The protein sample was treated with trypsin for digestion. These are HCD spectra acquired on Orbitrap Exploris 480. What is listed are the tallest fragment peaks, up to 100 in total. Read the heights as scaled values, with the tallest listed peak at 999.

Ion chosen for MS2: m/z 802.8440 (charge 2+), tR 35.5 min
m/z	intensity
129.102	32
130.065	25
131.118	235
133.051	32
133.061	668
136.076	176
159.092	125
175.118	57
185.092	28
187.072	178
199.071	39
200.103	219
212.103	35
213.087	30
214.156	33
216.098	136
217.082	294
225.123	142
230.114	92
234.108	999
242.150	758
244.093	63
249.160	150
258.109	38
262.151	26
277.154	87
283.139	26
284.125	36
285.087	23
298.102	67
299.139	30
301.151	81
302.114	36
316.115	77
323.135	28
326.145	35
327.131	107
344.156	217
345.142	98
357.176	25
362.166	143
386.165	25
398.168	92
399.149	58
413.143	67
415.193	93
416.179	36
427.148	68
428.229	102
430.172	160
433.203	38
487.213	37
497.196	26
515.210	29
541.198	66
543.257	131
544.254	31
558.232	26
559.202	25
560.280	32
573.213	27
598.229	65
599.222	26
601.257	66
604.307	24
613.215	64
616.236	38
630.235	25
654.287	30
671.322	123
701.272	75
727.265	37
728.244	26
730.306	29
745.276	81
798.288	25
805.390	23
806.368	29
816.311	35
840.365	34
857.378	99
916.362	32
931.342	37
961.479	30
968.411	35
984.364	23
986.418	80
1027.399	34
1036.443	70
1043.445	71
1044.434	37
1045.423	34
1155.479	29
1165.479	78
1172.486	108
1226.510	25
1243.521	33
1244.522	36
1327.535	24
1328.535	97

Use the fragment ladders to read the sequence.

The precursor m/z of 802.8440 at charge 2+ translates to a neutral mass of 1603.673 Da.

y series, read from the C-terminus, starting from water plus a proton (19.018):
y1 133.061: +114.043 = N
y2 234.108: +101.047 = T
y3 362.166: +128.058 = Q
y4 433.203: +71.037 = A
Mass difference, last y ion to MH+: 1171.48 = an open gap

b ladder as read from the N-terminus, with a proton (1.007) as the base:
b2 242.150: +241.143 = possibly L/I + Q (order not shown)
b3 428.229: +186.079 = W
b4 543.257: +115.028 = D
b ion 857.378: +314.121 = possibly Q + W (order not shown)
b ion 986.418: +129.040 = E
b ion 1043.445: +57.027 = G
b ion 1172.486: +129.041 = E
b ion 1243.521: +71.035 = A
Remainder from the last b ion to MH+ minus water: 343.15 = an open gap

That gives <241.143>WD<314.121>EGEAQTN; these steps do not settle the rest.

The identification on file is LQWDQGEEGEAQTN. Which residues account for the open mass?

LQ accounts for the 241.143 gap (calc. 241.143).
QGE accounts for the 314.121 gap (calc. 314.123).
Its calculated mass is 1603.675 Da, and the precursor gives 1603.673.

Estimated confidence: 99%
Labelled peaks: {"y1": 133.06, "W immonium": 159.09, "int. GE": 187.07, "int. AQ": 200.10, "int. QT-H2O": 212.10, "a2": 214.16, "y2-H2O": 216.10, "y2-NH3": 217.08, "b2-NH3": 225.12, "int. QT": 230.11, "y2": 234.11, "b2": 242.15, "int. DQ": 244.09, "int. GEA": 258.11, "int. AQT-H2O": 283.14, "int. GEE-H2O": 298.10, "int. AQT": 301.15, "int. WD": 302.11, "int. GEE": 316.12, "y3-H2O": 344.16, "y3-NH3": 345.14, "y3": 362.17, "int. GEAQ": 386.17, "y4-H2O": 415.19, "y4-NH3": 416.18, "b3": 428.23, "int. QWD": 430.17, "y4": 433.20, "b4": 543.26, "int. QWDQ": 558.23, "y6-H2O": 601.26, "b5-NH3": 654.29, "y7-H2O": 730.31, "b7": 857.38, "y9-H2O": 916.36, "b8-H2O": 968.41, "b8": 986.42, "b9": 1043.45, "b10": 1172.49, "b11": 1243.52, "b11 13C": 1244.52}